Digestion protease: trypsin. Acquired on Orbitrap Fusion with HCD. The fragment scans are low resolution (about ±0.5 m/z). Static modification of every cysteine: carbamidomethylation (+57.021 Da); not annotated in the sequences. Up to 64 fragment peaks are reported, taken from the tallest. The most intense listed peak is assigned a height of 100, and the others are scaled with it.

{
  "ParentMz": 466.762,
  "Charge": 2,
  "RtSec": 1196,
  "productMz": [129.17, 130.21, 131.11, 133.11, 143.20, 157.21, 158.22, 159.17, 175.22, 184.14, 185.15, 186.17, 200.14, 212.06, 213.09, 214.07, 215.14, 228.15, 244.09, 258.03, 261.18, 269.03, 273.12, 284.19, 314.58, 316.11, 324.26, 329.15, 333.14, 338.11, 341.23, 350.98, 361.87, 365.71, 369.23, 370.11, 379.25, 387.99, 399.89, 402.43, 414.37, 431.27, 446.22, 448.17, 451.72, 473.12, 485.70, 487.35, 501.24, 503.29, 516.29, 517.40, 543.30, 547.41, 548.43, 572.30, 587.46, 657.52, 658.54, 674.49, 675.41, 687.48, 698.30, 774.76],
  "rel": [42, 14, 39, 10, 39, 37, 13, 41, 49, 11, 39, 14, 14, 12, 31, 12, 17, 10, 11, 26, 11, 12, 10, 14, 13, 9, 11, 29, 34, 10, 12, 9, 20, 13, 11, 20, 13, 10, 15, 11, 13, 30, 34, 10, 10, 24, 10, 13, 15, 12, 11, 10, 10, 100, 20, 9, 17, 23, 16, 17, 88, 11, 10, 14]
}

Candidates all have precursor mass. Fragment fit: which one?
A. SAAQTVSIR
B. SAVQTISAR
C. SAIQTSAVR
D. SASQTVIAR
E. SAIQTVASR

SAVQTISAR, choice B. Matches among the b and y ions: 4 for A, 12 for B, 6 for C, 5 for D and 7 for E.

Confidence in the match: confident, 99%
Peak labels:
ion	m/z
a2	131.11
y1-18	157.21
b2	159.17
y1	175.22
y2-18	228.15
b3	258.03
y3	333.14
b4-17	369.23
y7(2+)	387.99
y4	446.22
b5	487.35
y5	547.41
y5 iso1	548.43
y6	675.41
b7	687.48